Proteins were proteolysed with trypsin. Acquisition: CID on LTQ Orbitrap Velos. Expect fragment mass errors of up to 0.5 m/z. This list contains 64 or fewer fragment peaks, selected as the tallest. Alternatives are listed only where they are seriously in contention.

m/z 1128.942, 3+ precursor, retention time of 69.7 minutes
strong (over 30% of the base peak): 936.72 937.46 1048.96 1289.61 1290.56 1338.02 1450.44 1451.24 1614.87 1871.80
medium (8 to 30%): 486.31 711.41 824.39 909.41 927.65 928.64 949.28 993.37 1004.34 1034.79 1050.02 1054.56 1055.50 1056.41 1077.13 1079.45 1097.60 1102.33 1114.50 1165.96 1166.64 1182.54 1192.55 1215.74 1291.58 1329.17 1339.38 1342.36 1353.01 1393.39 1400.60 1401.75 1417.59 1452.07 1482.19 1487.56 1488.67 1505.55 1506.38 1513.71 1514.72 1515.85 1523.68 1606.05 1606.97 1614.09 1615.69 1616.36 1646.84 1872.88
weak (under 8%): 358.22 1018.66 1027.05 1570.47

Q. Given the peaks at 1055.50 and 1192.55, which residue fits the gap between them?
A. For a gap of 137.05, the match is histidine (H), with residue mass 137.06.

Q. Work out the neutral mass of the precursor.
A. Using (m/z − 1.00728) × 3, the mass is 3383.804 Da.

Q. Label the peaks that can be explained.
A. {"y9": 1055.50, "y10 +H": 1192.55, "y11 +P": 1289.61, "y12 +K[+229.1629]": 1646.84, "y12++": 824.39, "y14 +PQ": 1871.80, "y14++": 936.72, "y15++ +L": 993.37, "y17++ +SM": 1102.33, "y19++ +VQ": 1215.74, "y21++ +PF": 1338.02, "y23++ +PQ": 1450.44, "y24++ +Q": 1514.72, "b1 +[+229.1629]-Q": 358.22, "b2 +Q": 486.31, "b4 +PQ": 711.41, "b7 +PFV": 1054.56, "b8 +Q": 1182.54, "b10 +SM": 1400.60, "b11 +L": 1513.71, "b14++ +PQK[+229.1629]": 1048.96, "b15++ +P": 1097.60, "b20++": 1353.01, "b21++ +E": 1417.59, "b22++ +E": 1482.19, "b24++ +TF": 1606.05, "b6-H2O": 937.46, "b16++ or y18++": 1165.96, "y9 M+1": 1056.41, "y11 M+1": 1290.56, "y14 M+1": 1872.88}

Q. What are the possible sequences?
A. [+229.1629]-QQPQPFVQSMLPQK[+229.1629]PHFGAVEETFR
Confidence: 0.99